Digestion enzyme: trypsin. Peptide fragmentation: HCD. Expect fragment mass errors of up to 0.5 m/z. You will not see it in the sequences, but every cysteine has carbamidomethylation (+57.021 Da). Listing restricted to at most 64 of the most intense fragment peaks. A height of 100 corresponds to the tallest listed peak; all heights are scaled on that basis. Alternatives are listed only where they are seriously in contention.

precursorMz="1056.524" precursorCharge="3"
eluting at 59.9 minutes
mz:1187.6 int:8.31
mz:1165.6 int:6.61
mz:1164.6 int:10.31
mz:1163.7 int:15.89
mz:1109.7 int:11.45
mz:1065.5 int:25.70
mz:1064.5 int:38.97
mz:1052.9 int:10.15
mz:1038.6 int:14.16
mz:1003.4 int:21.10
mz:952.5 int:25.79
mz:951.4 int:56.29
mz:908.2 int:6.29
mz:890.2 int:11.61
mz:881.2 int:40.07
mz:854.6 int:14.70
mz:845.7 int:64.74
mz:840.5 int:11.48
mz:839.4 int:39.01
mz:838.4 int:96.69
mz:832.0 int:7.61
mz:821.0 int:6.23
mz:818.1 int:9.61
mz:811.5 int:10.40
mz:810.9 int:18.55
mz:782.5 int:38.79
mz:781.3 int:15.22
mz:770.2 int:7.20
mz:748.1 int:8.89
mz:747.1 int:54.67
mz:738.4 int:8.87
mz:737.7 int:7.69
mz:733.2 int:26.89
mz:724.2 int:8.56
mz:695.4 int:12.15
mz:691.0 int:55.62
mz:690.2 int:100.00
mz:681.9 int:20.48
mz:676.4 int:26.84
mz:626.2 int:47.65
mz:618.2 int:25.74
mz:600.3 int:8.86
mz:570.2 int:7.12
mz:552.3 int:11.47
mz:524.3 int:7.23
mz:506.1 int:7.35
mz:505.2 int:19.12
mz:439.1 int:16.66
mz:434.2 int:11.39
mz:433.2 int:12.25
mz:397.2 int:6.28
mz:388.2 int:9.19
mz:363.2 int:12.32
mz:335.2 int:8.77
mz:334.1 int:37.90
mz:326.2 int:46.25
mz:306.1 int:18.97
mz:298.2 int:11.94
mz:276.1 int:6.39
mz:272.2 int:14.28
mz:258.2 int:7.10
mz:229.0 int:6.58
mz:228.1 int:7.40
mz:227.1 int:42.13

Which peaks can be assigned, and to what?
276.1 (y_2 +TR), 363.2 (y_3 +S), 505.2 (y_5 +AA), 618.2 (y_6 +L), 781.3 (y_7 +Y), 838.4 (y_8 +G), 951.4 (y_9 +L), 1064.5 (y_10 +L), 1163.7 (y_11 +V), 695.4 (y_13++ +PE), 334.1 (b_2 +FW), 433.2 (b_3 +V), 770.2 (b_6 +AEH), 690.2 (b_11++), 747.1 (b_12++ +I), 782.5 (b_13++ +A), 810.9 (b_14++ +G), 854.6 (b_15++ +S), 890.2 (b_16++ +A), 1052.9 (b_19++ +PEV), 600.3 (y_6-H2O), 306.1 (a_2), 626.2 (b_17+++ or b_10++), 1003.4 (b_8-H2O or b_18++), 506.1 (y_5 iso1), 839.4 (y_8 iso1), 952.5 (y_9 iso1), 1065.5 (y_10 iso1), 1164.6 (y_11 iso1)

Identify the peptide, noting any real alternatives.
FWVAEHHNNDEIAGSAPEVLLGYLAASTR (99%)